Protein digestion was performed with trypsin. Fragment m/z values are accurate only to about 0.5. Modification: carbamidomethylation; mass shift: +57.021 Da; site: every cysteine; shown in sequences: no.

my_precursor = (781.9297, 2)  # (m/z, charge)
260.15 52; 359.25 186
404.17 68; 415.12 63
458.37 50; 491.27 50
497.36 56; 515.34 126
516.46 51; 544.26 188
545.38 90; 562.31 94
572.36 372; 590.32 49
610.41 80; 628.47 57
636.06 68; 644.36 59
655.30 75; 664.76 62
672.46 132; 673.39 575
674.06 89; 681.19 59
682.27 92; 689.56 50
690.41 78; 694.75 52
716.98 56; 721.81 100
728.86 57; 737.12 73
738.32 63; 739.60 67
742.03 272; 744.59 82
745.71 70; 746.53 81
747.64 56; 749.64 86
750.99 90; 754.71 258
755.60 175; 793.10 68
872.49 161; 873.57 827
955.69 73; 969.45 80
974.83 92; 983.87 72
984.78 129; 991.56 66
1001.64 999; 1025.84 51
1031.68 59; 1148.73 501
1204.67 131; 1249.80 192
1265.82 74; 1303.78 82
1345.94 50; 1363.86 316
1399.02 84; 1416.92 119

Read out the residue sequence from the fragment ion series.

Precursor at m/z 781.9297 and 2+, hence neutral mass 1561.845 Da.

y ladder as read from the C-terminus, with water plus a proton (19.018) as the base:
y2 260.15: +241.13 = a mass that would fit K/Q + L/I
y3 359.25: +99.10 = V
y4 458.37: +99.12 = V
y5 515.34: +56.97 = G
y6 572.36: +57.02 = G
y7 673.39: +101.03 = T
y9 873.57: +200.18 = a mass that would fit A + E, or L/I + S, or T + V
y10 1001.64: +128.07 = K/Q
y11 1148.73: +147.09 = F
y12 1249.80: +101.07 = T
y13 1363.86: +114.06 = N
From: last y ion; to: whole peptide (MH+); difference: 198.99 = a mass that would fit A + K/Q

The b-ion series, read from the N-terminus, with a start of 1.007 (one proton):
b? 415.12: +414.11 = a gap (residues unknown)
b? 562.31: +147.19 = F
b? 690.41: +128.10 = K/Q
b? 991.56: +301.15 = a mass that would fit D + W
b? 1204.67: +213.11 = a mass that would fit G + R, or N + V
b? 1303.78: +99.11 = V
b? 1416.92: +113.14 = L/I
From the final b ion to the full peptide (MH+, water subtracted): 127.92 = K/Q

That gives {198.99}NTF(K/Q){200.18}TGGVVL(K/Q); these steps do not settle the rest. L stands for leucine or isoleucine, which have the same mass.

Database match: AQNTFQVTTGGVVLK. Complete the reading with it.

The gap of 198.99 is AQ, calculated 199.096.
The gap of 200.18 is VT, calculated 200.116.
Peptide mass: 1561.846 Da (calculated).

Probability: 0.98
Peak identities: y10 (1001.64); y9 (873.57); y7 (673.39); y11 (1148.73); y6 (572.36); y13 (1363.86); y12 (1249.80); b5-H2O (544.26); y3 (359.25); b8-H2O (872.49); b6-H2O (672.46); b12 (1204.67); y5 (515.34); b14 (1416.92); b5 (562.31); b13 (1303.78); y14 2+ (746.53); b6 (690.41); b9 (991.56); b4 (415.12); y5-H2O (497.36); y2 (260.15); y5 M+1 (516.46); y4 (458.37)